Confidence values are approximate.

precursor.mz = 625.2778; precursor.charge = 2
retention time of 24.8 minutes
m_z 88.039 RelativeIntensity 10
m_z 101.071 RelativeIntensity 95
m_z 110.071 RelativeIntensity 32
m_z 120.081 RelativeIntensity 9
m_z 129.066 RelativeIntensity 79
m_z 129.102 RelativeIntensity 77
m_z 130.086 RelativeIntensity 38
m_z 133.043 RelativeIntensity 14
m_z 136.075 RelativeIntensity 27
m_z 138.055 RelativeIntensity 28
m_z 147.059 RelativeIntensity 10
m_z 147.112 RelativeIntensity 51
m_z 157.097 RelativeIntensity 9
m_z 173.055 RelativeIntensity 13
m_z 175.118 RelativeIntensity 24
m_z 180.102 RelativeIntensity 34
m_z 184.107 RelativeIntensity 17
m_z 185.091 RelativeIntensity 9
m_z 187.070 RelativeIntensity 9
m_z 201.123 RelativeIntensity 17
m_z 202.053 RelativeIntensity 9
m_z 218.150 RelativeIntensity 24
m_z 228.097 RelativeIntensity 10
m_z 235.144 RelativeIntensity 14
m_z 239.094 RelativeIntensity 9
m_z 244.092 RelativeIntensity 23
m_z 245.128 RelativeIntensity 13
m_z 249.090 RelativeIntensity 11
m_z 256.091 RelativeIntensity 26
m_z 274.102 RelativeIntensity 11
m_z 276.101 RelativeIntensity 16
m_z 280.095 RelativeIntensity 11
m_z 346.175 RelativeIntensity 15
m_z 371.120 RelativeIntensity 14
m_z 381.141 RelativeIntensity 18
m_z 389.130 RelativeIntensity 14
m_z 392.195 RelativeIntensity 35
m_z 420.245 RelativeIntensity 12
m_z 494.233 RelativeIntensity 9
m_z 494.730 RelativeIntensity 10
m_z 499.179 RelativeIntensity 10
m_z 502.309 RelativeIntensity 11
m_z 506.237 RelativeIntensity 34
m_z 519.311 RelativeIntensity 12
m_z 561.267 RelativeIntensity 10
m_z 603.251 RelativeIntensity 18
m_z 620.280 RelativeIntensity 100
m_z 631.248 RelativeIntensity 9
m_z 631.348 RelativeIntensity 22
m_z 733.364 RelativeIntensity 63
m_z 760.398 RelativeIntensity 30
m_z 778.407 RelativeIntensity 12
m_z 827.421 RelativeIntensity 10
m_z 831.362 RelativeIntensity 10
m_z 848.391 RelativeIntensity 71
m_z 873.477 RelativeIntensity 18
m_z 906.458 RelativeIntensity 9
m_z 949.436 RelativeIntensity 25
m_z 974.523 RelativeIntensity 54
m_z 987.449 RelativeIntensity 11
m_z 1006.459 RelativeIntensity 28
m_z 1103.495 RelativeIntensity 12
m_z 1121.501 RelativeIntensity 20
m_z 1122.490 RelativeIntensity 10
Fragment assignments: y1 +K at 147.112, y2 +A at 218.150, y3 +C[+71.0371] at 392.195, y4 +N at 506.237, y5 +N at 620.280, y6 +I at 733.364, y7 +D at 848.391, y8 +T at 949.436, y9 +G at 1006.459, b2 +GA at 129.066, b3 +D at 244.092, y1-H2O at 129.102, y1-NH3 at 130.086, y2-NH3 at 201.123, y5-NH3 at 603.251, y7-NH3 at 831.362, y9-H2O^2 at 494.730, b6-H2O at 499.179, a2 at 101.071, internal DG at 173.055, internal AD at 187.070, internal DGT-H2O at 256.091, internal DGT at 274.102, internal DGTD at 389.130, immonium D at 88.039
Best match: GADGTDINNC[+71.0371]AK (prob. 0.90)
Modifications: propionamide on C10; Chemical formula: C48H80N16O21S; Theoretical neutral mass: 1248.5405 Da; Precursor mass error: +0.5 ppm; Backbone bonds with an ion: 10 of 11; Taxon: Mytilus edulis; Residues the ladder does not order: G1-A2

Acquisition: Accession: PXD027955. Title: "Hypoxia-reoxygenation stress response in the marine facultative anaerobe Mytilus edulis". Material from Mytilus edulis was analysed. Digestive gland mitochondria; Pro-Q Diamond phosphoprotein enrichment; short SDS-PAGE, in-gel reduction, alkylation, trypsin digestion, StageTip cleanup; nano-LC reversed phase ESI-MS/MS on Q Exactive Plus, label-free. Sample conditions: material: digestive gland mitochondria; extract: phosphoprotein enrichment; treatment: hypoxia-reoxygenation (10 min anoxia, 15 min reoxygenation). Proteins were proteolysed with trypsin.